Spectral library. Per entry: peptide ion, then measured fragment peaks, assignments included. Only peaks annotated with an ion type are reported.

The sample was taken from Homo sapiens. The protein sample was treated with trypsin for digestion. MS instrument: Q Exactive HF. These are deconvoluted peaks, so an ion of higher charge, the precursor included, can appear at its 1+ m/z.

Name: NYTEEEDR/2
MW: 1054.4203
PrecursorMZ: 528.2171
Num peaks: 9
175.119 482 y1
250.119 588 a2
261.085 89 b2-17
290.145 163 y2
419.184 84 y3
548.228 279 y4
659.264 118 y5-18
677.275 341 y5
778.325 999 y6
Confidence in the match: very high, 99%